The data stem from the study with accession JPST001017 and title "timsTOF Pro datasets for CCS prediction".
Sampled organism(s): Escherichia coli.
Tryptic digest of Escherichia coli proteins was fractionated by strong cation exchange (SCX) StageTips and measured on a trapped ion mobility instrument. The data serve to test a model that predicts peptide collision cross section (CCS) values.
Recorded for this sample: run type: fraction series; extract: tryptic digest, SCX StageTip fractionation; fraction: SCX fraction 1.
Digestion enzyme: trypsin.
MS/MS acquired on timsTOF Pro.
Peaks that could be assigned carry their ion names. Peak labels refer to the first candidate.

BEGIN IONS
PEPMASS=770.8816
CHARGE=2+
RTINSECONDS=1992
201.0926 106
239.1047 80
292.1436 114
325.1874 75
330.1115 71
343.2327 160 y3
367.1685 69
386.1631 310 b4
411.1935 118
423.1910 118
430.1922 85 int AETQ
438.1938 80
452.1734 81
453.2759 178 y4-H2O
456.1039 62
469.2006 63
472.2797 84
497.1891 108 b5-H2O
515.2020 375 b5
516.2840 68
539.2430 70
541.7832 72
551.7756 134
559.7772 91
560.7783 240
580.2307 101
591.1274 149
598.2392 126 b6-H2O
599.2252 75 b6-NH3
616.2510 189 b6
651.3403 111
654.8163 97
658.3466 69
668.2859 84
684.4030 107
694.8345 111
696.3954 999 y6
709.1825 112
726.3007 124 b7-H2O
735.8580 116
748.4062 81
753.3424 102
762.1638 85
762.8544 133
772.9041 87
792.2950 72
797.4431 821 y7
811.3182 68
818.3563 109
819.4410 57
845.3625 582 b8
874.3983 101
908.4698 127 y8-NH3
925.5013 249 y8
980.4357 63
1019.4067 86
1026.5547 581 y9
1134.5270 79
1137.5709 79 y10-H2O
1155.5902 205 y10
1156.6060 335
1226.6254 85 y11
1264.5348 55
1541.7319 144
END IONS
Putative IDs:
1) (+42.01)-SANAETQTPQQPVK (0.99)
Calculated monoisotopic mass: 1539.7529 Da | Error: -2.8 ppm | Intensity explained: 55% | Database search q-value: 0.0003 | Source protein: Multidrug export protein EmrA (emrA, P27303) | Protein positions: 2-15 | Neutral mass: 1539.749 Da | Order not shown by the fragments: S1-N3, P9-Q11, P12-K14